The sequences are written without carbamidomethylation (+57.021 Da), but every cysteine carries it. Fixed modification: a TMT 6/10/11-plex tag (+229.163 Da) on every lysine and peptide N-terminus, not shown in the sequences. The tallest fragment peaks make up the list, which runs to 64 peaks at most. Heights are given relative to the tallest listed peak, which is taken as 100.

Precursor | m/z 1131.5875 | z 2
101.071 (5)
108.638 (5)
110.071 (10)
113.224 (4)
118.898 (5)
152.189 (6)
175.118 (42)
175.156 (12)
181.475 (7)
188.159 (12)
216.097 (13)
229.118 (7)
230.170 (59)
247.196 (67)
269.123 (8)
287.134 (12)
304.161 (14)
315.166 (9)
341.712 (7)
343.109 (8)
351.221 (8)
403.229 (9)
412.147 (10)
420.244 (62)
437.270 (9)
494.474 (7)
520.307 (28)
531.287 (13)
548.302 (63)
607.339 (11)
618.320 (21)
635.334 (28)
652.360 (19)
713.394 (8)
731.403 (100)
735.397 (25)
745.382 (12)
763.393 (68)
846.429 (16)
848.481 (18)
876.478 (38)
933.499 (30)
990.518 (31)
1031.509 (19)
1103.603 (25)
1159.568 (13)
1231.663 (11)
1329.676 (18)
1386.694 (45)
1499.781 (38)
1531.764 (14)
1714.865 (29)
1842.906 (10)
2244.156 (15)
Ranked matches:
* W(+3.99)QSQLGGLQGQDLSQVER, probability 90%
Mods: oxidation to kynurenine on W1; Molecular formula: C93[13C]4H157N28[15N]O33; Share of listed intensity explained: 81%; Cleavages seen: 16 of 17; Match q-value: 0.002; Protein: Laminin subunit alpha-5 (Lama5, Q61001); Location: 2662-2679
Assigned peaks: 731.403 -> y6, 763.393 -> b4, 548.302 -> b2, 420.244 -> b1, 230.170 -> cleaved tag, 1386.694 -> y13, 175.118 -> y1, 876.478 -> b5, 1499.781 -> y14, 990.518 -> b7, 933.499 -> b6, 1714.865 -> y16, 520.307 -> a2, 635.334 -> b3, 735.397 -> a4, 1103.603 -> b8, 618.320 -> y5, 1031.509 -> y9, 1329.676 -> y12, 848.481 -> a5, 846.429 -> y7, 1531.764 -> b12, 304.161 -> y2, 1159.568 -> y10, 216.097 -> QS internal, 531.287 -> y4, 287.134 -> y2-NH3, 745.382 -> b4-H2O, 607.339 -> a3, 1231.663 -> b9, 403.229 -> y3, 315.166 -> SQV internal, 713.394 -> y6-H2O, 229.118 -> DL internal, 101.071 -> immonium Q

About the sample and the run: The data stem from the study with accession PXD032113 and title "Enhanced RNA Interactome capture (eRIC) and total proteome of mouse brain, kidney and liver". This sample is of Mus musculus origin. The protease here was trypsin. The mass spectrometer was Orbitrap Fusion Lumos.